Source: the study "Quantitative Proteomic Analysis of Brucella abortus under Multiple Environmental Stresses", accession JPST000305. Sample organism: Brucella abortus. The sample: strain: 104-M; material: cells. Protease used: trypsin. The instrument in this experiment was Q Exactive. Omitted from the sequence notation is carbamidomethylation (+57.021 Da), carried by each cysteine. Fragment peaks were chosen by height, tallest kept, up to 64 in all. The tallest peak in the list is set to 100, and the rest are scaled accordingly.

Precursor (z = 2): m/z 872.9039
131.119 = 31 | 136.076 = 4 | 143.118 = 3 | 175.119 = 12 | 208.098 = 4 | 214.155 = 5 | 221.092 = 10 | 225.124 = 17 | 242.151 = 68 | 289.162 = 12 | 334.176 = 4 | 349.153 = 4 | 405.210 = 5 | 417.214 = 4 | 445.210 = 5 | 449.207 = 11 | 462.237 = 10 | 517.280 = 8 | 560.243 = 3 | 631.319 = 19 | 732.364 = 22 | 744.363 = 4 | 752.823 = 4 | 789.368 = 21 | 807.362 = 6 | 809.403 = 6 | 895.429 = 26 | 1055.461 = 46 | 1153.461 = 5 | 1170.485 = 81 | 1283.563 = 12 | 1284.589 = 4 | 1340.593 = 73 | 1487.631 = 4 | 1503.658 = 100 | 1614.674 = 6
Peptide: IQYGIDCYTNEVNR, almost certain, 99%
Mods: only the fixed ones
Formula: C74H113N21O26S
Explained intensity: 87%
Bond coverage: 11 of 13
Taxon: Brucella abortus
Neutral mass: 1743.793 Da
Order not shown by the fragments: I1-Q2, E11-V12
Fragment matches:
1503.658: y12+
1170.485: y9+
1340.593: y11+
242.151: b2+
1055.461: y8+
895.429: y7+
732.364: y6+
631.319: y5+
225.124: b2-NH3+
175.119: y1+
1283.563: y10+
289.162: y2+
449.207: int. YGID
462.237: b4+
221.092: int. YG
517.280: y4+
1614.674: y13-NH3+
807.362: y13-H2O++
445.210: b4-NH3+
1153.461: y9-NH3+
214.155: a2+
405.210: b3+
136.076: Imm-Y
334.176: int. YGI
349.153: int. QYG